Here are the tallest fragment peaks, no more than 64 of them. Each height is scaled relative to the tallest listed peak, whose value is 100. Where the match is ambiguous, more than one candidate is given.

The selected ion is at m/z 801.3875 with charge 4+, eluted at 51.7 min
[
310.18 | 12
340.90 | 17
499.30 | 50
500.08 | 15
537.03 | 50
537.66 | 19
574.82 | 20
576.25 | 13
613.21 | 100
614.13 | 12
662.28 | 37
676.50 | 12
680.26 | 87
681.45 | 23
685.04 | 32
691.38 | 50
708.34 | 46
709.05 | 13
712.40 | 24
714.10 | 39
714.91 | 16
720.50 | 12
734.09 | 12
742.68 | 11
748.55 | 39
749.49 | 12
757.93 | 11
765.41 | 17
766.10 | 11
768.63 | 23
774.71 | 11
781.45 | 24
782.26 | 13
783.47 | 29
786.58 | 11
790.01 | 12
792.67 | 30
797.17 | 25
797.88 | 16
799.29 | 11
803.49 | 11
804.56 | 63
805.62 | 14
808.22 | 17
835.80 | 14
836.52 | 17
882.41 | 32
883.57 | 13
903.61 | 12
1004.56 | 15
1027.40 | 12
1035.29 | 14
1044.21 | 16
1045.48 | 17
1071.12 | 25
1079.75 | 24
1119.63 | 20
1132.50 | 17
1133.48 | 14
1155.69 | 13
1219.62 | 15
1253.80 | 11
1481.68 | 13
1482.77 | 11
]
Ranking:
1. STVKGADRASGDNVHIIDFSSYTTPGTDYK (prob. 0.90)
Modifications: none | Theoretical neutral mass: 3201.5214 Da | Error: -0.2 ppm | Share of listed intensity explained: 54% | Bond coverage: 11 of 29 | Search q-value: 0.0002 | Species: Ruminiclostridium cellulolyticum | Observed mass: 3201.521 Da | Stretches of unproven order: S1-H15, P25-D28, Y29-K30
Identified fragments: 310.18 -> y2, 340.90 -> y6^2+, 499.30 -> b15^3+, 537.03 -> b16^3+, 574.82 -> b17^3+, 613.21 -> b18^3+, 662.28 -> b19^3+ or y6-H2O, 680.26 -> y6, 681.45 -> y6 M+1, 691.38 -> b20^3+, 748.55 -> b15^2+, 774.71 -> b22^3+, 781.45 -> y7, 782.26 -> y7 M+1, 797.88 -> y14^2+, 804.56 -> b16^2+, 808.22 -> b23^3+, 882.41 -> y8, 883.57 -> y8 M+1, 1045.48 -> y9, 1079.75 -> b21^2+, 1132.50 -> y10, 1133.48 -> y10 M+1, 1219.62 -> y11, 1481.68 -> y13, 1482.77 -> y13 M+1

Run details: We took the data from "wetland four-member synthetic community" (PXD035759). Sample details: organism: Ruminiclostridium cellulolyticum + Desulfovibrio vulgaris + Methanospirillum hungatei + Methanosaeta concilii; strain: H10 + Hildenborough + JF-1 + GP6; material: cells (quad-culture cell pellet); medium: modified VM medium with 10 g/L cellulose. enzyme=trypsin. Instrument used: LTQ Orbitrap Elite. Fragmentation used: HCD. Fragment masses are of low resolution, good to about 0.5 m/z.